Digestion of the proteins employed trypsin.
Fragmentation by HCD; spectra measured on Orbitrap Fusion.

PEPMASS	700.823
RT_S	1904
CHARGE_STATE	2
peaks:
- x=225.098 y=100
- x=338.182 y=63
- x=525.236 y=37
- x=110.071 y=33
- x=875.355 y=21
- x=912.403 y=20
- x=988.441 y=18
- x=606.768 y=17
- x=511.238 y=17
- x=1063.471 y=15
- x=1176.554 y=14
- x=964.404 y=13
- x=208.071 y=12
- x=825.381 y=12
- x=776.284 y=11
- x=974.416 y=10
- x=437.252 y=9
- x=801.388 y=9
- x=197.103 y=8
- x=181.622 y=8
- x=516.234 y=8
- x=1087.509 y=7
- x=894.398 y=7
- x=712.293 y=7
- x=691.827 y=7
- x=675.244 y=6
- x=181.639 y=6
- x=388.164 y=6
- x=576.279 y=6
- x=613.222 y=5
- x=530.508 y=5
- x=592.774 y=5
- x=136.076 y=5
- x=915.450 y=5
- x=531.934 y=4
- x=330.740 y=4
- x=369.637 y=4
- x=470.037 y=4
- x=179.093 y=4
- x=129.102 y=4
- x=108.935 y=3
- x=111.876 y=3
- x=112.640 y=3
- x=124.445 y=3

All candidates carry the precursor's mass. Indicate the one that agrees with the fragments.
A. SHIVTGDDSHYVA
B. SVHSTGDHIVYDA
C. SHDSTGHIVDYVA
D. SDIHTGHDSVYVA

SHIVTGDDSHYVA, listed as A.

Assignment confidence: high, 99%
Peak annotations:
- 110.071: Imm-H
- 136.076: Imm-Y
- 197.103: a_2
- 225.098: b_2
- 338.182: b_3
- 388.164: SHY internal
- 437.252: b_4
- 516.234: b_10-H2O²⁺
- 525.236: b_10²⁺
- 576.279: y_5
- 606.768: b_11²⁺
- 691.827: precursor-H2O²⁺
- 825.381: b_8
- 894.398: b_9-H2O
- 912.403: b_9
- 964.404: y_9
- 1063.471: y_10
- 1176.554: y_11